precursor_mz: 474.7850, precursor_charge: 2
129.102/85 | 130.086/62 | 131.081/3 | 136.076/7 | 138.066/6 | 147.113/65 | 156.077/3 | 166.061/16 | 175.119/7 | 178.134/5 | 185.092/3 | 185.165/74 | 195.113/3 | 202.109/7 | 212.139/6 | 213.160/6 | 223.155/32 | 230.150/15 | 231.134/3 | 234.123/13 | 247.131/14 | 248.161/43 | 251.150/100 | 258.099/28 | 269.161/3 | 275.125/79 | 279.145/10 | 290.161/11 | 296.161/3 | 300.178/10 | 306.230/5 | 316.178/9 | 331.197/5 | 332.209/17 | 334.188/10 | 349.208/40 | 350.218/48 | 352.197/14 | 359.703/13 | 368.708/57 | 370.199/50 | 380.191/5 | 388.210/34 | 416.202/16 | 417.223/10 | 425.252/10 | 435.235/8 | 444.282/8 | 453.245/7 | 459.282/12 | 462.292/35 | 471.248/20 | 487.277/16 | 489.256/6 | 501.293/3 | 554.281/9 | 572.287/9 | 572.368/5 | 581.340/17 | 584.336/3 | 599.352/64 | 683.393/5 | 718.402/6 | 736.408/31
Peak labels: 129.102: y1-18 | 130.086: y1-17 | 147.113: y1 | 185.165: a2 | 213.160: b2 | 223.155: int(LH-28) | 230.150: y2-18 | 231.134: y2-17 | 247.131: int(HH-28) | 248.161: y2 | 251.150: int(LH) | 275.125: int(HH) | 300.178: y5(2+) | 331.197: y3-18 | 332.209: b3-18 | 334.188: int(HLT-18) | 349.208: y3 | 350.218: b3 | 352.197: int(HLT) | 359.703: y6-18(2+) | 368.708: y6(2+) | 388.210: int(LHH) | 425.252: y7(2+) | 444.282: y4-18 | 453.245: int(HLTT) | 459.282: a4 | 462.292: y4 | 487.277: b4 | 489.256: int(HHLT) | 501.293: int(LHHL) | 581.340: y5-18 | 599.352: y5 | 683.393: b6-18 | 718.402: y6-18 | 736.408: y6
Rank 1: VLHHLTTK
Confidence: near certain
Close rivals: none
Modifications: none
Monoisotopic mass: 947.5553 Da
Mass error: +0.2 ppm
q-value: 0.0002
Taxon: Treponema denticola

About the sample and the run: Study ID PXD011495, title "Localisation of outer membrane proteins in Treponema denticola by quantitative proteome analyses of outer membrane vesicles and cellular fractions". The sample under study is from Treponema denticola ATCC 35405. Sample conditions: strain: ATCC 35405. The digest was prepared with trypsin. Measured on Q Exactive.